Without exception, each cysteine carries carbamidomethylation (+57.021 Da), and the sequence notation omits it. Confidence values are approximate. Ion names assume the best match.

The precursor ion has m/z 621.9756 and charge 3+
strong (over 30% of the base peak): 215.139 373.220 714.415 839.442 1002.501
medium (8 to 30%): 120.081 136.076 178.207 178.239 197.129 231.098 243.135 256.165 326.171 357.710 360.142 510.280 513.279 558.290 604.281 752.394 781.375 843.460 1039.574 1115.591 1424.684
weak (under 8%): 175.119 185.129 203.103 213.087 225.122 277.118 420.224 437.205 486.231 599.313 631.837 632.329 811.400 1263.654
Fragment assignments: 120.081 [imm(F)]; 136.076 [imm(Y)]; 175.119 [y(1)]; 203.103 [internal TE-CO]; 213.087 [internal TE-H2O]; 215.139 [a(2)]; 225.122 [b(2)-H2O]; 231.098 [internal TE]; 243.135 [b(2)]; 277.118 [internal EF]; 326.171 [b(3)-H2O]; 360.142 [internal TEE]; 373.220 [y(3)]; 420.224 [y(7)++]; 510.280 [y(4)]; 558.290 [y(9)++]; 631.837 [y(10)++]; 811.400 [y(13)++]; 839.442 [y(7)]; 1002.501 [y(8)]; 1115.591 [y(9)]
Match: ELTEEFLYSEIHPTR
Confidence: very high, 99%
Other contenders: -
Mods: none
Molecular formula: C84H126N20O28
Calculated monoisotopic mass: 1862.9050 Da
Mass error: -0.0 ppm
Intensity explained: 66%
Backbone bonds with an ion: 8 of 14
Protein match: Twinfilin (LOC113495027, A0A7E5VM58)
Location: 301-315
Organism: Trichoplusia ni
Neutral mass: 1862.905 Da
Residues whose order the peaks leave open: E1-L2, T3-E5, S9-I11, P13-T14

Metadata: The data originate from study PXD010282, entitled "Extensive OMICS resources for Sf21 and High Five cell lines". Species in the dataset: Spodoptera frugiperda and Trichoplusia ni. Conditions of this sample: strain: High Five; material: cells; extract: tryptic peptides, high pH reversed-phase prefractionated; method: MaxQuant Andromeda peak list, HCD FTMS. Protease used: trypsin. Where isotope peaks gave a fragment's charge, it was converted to its singly charged m/z.